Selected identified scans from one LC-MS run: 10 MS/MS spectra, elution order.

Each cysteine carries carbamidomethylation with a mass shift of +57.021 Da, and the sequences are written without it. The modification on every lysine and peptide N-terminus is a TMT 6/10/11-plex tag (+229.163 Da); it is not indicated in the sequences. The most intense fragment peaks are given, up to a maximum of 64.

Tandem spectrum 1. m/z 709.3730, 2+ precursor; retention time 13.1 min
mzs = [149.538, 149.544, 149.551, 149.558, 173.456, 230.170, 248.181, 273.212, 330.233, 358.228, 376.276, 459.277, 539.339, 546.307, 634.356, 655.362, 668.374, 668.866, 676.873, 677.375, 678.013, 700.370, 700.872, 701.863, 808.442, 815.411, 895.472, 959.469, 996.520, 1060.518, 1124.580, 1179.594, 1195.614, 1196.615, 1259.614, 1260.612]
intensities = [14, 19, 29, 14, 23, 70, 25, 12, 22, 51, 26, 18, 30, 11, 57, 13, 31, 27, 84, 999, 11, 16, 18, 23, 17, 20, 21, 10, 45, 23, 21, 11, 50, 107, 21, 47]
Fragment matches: y1 +K (376.276), y2 +Y (539.339), y3 +E (668.374), y4 +M[Oxidation] (815.411), y6 +SG (959.469), y7 +T (1060.518), b1 +Q (358.228), b2 +T (459.277), b3 +S (546.307), y5-64 (808.442), y6-64 (895.472), y7-64 (996.520), a1 (330.233), p-64(2+) (677.375), p-18(2+) (700.370), intact tag (230.170), p-18(2+) 13C (700.872)
Suggested sequence: QTSGM[Oxidation]EYK
Confidence in the match: fairly high
Precursor error: -0.7 ppm

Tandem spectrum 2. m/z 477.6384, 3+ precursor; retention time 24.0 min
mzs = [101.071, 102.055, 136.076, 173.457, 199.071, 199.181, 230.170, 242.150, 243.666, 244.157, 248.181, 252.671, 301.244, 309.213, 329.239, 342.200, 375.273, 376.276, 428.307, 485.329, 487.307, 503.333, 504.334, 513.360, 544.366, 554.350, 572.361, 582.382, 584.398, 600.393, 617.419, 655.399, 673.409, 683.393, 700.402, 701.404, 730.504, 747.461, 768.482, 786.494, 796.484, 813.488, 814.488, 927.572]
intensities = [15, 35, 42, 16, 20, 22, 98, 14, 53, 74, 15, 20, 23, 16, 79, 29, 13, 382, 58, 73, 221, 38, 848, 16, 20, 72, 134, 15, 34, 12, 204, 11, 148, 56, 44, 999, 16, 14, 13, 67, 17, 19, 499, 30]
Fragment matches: y1 +K (376.276), y2 +Q (504.334), y2(2+) (252.671), y3 +I (617.419), y3(2+) (309.213), y4 +L (730.504), b1 +V (329.239), b2 +V (428.307), b3 +G (485.329), b4 +S (572.361), b5 +E (701.404), b6 +L (814.488), b7 +I (927.572), y2-17 (487.307), y2-17(2+) (244.157), y3-17 (600.393), b4-18 (554.350), b5-18 (683.393), b6-18 (796.484), a1 (301.244), a4 (544.366), a5 (673.409), a6 (786.494), internal-IQ (242.150), imm(Q) (101.071), imm(E) (102.055), intact tag (230.170)
Suggested sequence: VVGSELIQK
Confidence in the match: high
Precursor error: +1.6 ppm

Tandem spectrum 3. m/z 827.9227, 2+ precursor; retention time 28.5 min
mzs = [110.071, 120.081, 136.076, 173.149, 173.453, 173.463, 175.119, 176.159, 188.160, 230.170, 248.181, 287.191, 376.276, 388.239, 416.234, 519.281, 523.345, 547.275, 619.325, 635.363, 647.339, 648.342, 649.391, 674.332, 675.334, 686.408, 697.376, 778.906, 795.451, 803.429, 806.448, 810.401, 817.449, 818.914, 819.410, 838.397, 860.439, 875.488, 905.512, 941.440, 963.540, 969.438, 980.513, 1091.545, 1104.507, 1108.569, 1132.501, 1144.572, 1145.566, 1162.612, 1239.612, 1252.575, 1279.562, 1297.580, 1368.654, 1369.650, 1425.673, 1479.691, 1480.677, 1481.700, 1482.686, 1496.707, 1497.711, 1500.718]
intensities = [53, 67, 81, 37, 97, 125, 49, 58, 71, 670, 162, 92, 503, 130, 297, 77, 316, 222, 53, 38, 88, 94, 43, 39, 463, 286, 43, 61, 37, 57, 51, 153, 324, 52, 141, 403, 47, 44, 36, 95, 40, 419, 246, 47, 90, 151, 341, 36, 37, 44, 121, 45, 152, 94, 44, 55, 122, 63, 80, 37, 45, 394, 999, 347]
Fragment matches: y1 +K (376.276), y2 +F (523.345), y3 +Y (686.408), y4 +M (817.449), y5 +Y (980.513), y6 +Q (1108.569), y7 +M (1239.612), y8 +E (1368.654), b1 +G (287.191), b2 +E (416.234), b3 +M (547.275), b4 +Q (675.334), b5 +Y (838.397), b6 +M (969.438), b7 +Y (1132.501), b8 +F (1279.562), y6-17 (1091.545), a2 (388.239), a3 (519.281), a4 (647.339), a5 (810.401), a6 (941.440), a7 (1104.507), p-18(2+) (818.914), p-17(2+) (819.410), imm(F) (120.081), imm(Y) (136.076), intact tag (230.170), y8 13C (1369.650)
Suggested sequence: GEMQYMYFK
Confidence in the match: high
Precursor error: +0.5 ppm

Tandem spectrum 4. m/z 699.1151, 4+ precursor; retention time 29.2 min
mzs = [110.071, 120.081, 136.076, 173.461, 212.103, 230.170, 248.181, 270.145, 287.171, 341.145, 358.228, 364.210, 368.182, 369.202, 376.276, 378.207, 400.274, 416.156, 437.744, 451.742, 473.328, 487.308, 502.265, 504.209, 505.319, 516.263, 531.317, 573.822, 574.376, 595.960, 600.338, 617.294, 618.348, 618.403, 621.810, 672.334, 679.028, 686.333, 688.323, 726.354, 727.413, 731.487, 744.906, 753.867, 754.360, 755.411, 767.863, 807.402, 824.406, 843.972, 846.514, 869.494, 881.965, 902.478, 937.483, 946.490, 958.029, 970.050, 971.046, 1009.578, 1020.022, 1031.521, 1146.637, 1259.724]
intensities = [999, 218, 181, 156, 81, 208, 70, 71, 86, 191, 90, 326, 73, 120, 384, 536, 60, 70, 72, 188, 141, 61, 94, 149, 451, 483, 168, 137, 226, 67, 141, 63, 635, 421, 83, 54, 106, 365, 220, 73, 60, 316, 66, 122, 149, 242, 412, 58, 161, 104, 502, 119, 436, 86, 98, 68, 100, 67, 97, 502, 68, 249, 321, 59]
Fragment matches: y1 +K (376.276), y2 +E (505.319), y3 +L (618.403), y4 +L (731.487), y5 +D (846.514), y6 +Y (1009.578), y7 +H (1146.637), y7(2+) (573.822), y8 +I (1259.724), y12(2+) (881.965), y13(2+) +E (946.490), y14(2+) +F (1020.022), b2 +VA (400.274), b3 +M (531.317), b4 +S (618.348), b5 +H (755.411), b5(2+) (378.207), b6 +F (902.478), b6(2+) (451.742), b7 +E (1031.521), b7(2+) (516.263), b9(2+) +PN (621.810), b10(2+) +E (686.333), b11(2+) +Y (767.863), b12(2+) +I (824.406), b15(3+) +HYD (688.323), y2-18 (487.308), y13-18(2+) (937.483), b4-18 (600.338), b5-18(2+) (369.202), a5 (727.413), internal-PN (212.103), internal-EPN (341.145), internal-HYD (416.156), internal-PNEY (504.209), internal-PNEYI (617.294), imm(H) (110.071), imm(F) (120.081), imm(Y) (136.076), intact tag (230.170)
Suggested sequence: VAMSHFEPNEYIHYDLLEK
Confidence in the match: high
Precursor error: +2.3 ppm

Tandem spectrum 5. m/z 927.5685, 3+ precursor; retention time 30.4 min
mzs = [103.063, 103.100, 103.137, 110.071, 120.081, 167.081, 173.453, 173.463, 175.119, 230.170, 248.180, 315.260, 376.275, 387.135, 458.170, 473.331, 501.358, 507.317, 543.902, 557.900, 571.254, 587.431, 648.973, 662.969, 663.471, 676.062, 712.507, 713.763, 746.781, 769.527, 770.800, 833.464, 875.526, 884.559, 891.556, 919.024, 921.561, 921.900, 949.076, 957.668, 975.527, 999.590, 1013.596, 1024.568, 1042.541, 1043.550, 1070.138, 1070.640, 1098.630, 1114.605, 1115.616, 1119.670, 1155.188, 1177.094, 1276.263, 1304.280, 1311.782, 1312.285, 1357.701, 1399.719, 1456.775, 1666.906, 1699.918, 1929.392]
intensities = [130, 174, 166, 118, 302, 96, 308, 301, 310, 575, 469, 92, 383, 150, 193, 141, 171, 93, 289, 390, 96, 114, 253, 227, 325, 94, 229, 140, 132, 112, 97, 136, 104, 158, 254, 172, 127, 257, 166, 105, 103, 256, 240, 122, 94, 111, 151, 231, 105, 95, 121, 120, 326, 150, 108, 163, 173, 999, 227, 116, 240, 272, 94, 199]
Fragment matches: y1 +R (175.119), y8 (884.559), y9 +D (999.590), y10 +D (1114.605), y12 +NE (1357.701), y13 +V (1456.775), y15 +PI (1666.906), b1 +K (587.431), b3(2+) +GK (501.358), b4(2+) +L (557.900), b6(2+) +PI (662.969), b7(2+) +V (712.507), b8(2+) +N (769.527), b10(2+) +ED (891.556), b11(2+) +D (949.076), b12(2+) +E (1013.596), b13(2+) +L (1070.138), b14(2+) +V (1119.670), b15(2+) +A (1155.188), p-18(3+) (921.561), p-17(3+) (921.900), intact tag (230.170), b6(2+) 13C (663.471), b13(2+) 13C (1070.640), y10 13C (1115.616)
Suggested sequence: KGKLPIVNEDDELVAIIAR
Confidence in the match: high
Precursor error: +2.0 ppm

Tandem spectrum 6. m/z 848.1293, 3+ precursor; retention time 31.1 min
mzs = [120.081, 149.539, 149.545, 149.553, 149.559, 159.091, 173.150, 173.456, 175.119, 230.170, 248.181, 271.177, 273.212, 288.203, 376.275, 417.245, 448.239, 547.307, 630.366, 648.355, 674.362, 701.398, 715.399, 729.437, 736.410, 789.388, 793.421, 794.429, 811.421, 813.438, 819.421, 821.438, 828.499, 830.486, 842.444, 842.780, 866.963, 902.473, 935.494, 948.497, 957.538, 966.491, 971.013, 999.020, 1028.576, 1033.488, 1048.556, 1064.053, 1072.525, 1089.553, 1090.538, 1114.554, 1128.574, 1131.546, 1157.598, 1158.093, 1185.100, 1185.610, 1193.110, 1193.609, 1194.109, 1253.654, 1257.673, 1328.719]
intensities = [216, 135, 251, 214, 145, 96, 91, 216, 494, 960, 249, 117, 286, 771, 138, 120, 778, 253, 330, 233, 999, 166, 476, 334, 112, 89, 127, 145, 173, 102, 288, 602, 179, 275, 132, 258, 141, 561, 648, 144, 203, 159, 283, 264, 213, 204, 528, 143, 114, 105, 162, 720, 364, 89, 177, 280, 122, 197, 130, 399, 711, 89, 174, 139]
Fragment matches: y1 +R (175.119), y2 +L (288.203), y3 +E (417.245), y7 (828.499), y8 +E (957.538), y9 +A (1028.576), y11 +TQ (1257.673), y12 +A (1328.719), b4 (630.366), b5 +V (729.437), b6 +T (830.486), y2-17 (271.177), y17-17(2+) (948.497), a1 (273.212), intact tag (230.170)
Suggested sequence: ASLEVTQQQATQAEGQLLELR
Confidence in the match: high
Precursor error: +2.3 ppm

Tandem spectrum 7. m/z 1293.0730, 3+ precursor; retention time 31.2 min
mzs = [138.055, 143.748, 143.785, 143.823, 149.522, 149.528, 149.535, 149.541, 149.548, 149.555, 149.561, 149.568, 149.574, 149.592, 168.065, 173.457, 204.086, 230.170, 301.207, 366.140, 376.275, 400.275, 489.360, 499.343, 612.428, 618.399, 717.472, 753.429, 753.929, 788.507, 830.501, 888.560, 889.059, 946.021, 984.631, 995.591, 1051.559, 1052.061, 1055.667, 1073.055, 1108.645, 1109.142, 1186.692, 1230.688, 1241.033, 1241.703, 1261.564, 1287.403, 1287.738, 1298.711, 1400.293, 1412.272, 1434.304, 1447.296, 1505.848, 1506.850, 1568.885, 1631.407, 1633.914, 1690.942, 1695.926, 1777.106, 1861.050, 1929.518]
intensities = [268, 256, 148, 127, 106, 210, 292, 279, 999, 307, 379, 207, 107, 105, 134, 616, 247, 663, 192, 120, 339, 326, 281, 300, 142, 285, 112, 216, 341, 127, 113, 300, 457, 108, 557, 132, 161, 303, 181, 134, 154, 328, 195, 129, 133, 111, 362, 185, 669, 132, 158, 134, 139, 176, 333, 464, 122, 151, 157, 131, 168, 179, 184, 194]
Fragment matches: y1 +K (376.275), y2 +L (489.360), y3 +E (618.399), y4 +V (717.472), y5 +A (788.507), y7 +PV (984.631), y8 +A (1055.667), y12(2+) (888.560), y16(2+) (1108.645), y18(2+) +GV (1186.692), b1 +A (301.207), b2 +V (400.275), b3 +V (499.343), b4 +L (612.428), b6 +MS (830.501), b12 (1505.848), b12(2+) (753.429), b18(2+) (1051.559), b23(2+) (1447.296), p-17(3+) (1287.403), intact tag (230.170), b12(2+) 13C (753.929), y12(2+) 13C (889.059), b18(2+) 13C (1052.061), y16(2+) 13C (1109.142), p-17(3+) 13C (1287.738), b12 13C (1506.850)
Suggested sequence: AVVLMSHLGRPDGVPMPDKYSLAPVAVELK
Confidence in the match: high
Precursor error: -0.2 ppm

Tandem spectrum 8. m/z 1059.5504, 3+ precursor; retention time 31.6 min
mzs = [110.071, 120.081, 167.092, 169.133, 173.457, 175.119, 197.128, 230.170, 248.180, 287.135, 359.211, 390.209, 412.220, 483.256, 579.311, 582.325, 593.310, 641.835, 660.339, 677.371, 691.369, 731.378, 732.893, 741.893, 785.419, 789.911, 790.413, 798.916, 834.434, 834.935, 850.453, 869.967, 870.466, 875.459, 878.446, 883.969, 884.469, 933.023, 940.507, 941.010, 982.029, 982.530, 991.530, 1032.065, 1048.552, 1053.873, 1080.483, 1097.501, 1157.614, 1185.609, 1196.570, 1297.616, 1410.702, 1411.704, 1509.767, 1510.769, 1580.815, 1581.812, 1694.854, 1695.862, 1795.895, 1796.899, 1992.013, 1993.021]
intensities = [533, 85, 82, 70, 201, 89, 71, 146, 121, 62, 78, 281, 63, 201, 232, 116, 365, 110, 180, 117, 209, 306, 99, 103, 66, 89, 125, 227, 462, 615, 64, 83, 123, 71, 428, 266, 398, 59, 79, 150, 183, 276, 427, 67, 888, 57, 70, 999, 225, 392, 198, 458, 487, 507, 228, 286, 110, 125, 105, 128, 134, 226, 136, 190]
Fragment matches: y1 +R (175.119), y3 +SQ (390.209), y9 (1097.501), y10 +V (1196.570), y11 +T (1297.616), y12 +I (1410.702), y13 +V (1509.767), y14 +A (1580.815), y15 +N (1694.854), y16 +T (1795.895), y18 +PV (1992.013), b1 +E (359.211), b4 +TAE (660.339), b5 +A (731.378), b6 +F (878.446), b7 +L (991.530), b8 +G (1048.552), b9 +H (1185.609), b9(2+) (593.310), b10(2+) +P (641.835), b11(2+) +V (691.369), b12(2+) +T (741.893), b13(2+) +N (798.916), b14(2+) +A (834.434), b15(2+) +V (883.969), b16(2+) +I (940.507), y9-17 (1080.483), b12-18(2+) (732.893), b13-18(2+) (789.911), b15-17(2+) (875.459), b17-18(2+) (982.029), a6 (850.453), a9 (1157.614), p-17(3+) (1053.873), internal-PV-28 (169.133), internal-PV (197.128), internal-TNA (287.135), internal-PVTN (412.220), internal-PVTNA (483.256), internal-PVTNAV (582.325), imm(H) (110.071), imm(F) (120.081), intact tag (230.170), b13-18(2+) 13C (790.413), b14(2+) 13C (834.935), b15(2+) 13C (884.469), b16(2+) 13C (941.010), b17-18(2+) 13C (982.530), y12 13C (1411.704), y13 13C (1510.769), y14 13C (1581.812), y15 13C (1695.862), y16 13C (1796.899), y18 13C (1993.021)
Suggested sequence: ETAEAFLGHPVTNAVITVPAYFNDSQR
Confidence in the match: high
Precursor error: +4.8 ppm

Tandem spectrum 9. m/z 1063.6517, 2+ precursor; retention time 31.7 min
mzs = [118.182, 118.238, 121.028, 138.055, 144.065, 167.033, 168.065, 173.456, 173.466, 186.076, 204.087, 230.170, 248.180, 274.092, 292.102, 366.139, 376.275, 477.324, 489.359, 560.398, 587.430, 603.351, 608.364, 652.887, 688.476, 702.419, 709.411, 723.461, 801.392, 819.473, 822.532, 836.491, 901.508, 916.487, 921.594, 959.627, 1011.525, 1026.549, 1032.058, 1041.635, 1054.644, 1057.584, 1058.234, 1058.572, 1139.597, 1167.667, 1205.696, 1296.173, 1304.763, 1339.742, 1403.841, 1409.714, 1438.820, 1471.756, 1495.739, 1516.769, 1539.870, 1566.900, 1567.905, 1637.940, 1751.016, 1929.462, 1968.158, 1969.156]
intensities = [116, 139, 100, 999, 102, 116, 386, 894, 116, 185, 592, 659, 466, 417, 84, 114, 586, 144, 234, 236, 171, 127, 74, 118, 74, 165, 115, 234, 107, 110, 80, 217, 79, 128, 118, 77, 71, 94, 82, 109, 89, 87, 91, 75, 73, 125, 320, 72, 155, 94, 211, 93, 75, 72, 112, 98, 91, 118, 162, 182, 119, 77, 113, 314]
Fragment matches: y1 +K (376.275), y2 +L (489.359), y3 +A (560.398), y4 +Y (723.461), y5 +V (822.532), y6 +V (921.594), y8 +MD (1167.667), y10 +TA (1339.742), y11 +V (1438.820), y12 +T (1539.870), b1 +K (587.430), b2 +T (688.476), b5 +VTA (959.627), b7 +MD (1205.696), b7(2+) (603.351), b8 +V (1304.763), b8(2+) (652.887), b9 +V (1403.841), b9(2+) (702.419), b10 +Y (1566.900), b11 +A (1637.940), b11(2+) (819.473), b12 +L (1751.016), p-18(2+) (1054.644), intact tag (230.170), b10 13C (1567.905)
Suggested sequence: KTVTAMDVVYALK
Confidence in the match: high
Precursor error: +4.7 ppm

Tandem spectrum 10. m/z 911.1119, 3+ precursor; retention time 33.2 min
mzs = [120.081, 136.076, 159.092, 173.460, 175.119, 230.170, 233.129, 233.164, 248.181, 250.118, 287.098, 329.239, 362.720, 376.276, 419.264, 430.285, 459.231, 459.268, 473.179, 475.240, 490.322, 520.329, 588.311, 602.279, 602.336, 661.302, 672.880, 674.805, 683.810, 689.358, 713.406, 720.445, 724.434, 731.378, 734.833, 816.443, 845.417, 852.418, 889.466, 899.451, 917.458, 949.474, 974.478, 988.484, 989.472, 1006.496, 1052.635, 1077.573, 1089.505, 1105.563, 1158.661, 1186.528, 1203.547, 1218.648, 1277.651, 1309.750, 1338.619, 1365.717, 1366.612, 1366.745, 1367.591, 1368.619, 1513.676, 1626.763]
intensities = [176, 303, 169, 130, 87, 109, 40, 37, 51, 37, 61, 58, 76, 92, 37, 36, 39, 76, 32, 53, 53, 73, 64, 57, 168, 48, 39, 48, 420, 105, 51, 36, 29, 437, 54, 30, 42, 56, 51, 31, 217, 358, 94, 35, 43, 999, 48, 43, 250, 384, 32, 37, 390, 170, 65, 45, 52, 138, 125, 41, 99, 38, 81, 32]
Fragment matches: y1 +R (175.119), y4 +QGV (459.268), y5 +E (588.311), y6 +T (689.358), y7 +Y (852.418), y8 +P (949.474), y8(2+) (475.240), y9 +G (1006.496), y10 +V (1105.563), y11 +L (1218.648), y12 +F (1365.717), b1 +V (329.239), b2 +T (430.285), b4 +GD (602.336), b5 +E (731.378), b6 +W (917.458), b7 +G (974.478), b8 +D (1089.505), b9 +N (1203.547), b10 +Y (1366.612), b11 +F (1513.676), b12 +L (1626.763), y9-18 (988.484), y9-17 (989.472), b6-18 (899.451), b9-17 (1186.528), a6 (889.466), a10 (1338.619), internal-GDN (287.098), internal-WGDN (473.179), imm(F) (120.081), imm(Y) (136.076), imm(W) (159.092), intact tag (230.170)
Suggested sequence: VTGDEWGDNYFLVGPYTEQGVR
Confidence in the match: high
Precursor error: +0.4 ppm

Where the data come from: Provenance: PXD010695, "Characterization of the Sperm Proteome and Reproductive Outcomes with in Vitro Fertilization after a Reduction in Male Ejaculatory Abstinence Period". Organism: Homo sapiens. Recorded for this sample: material: sperm from semen; clinical group: normal. Proteolytic enzyme: trypsin. The instrument in this experiment was Orbitrap Fusion; ions were fragmented by HCD.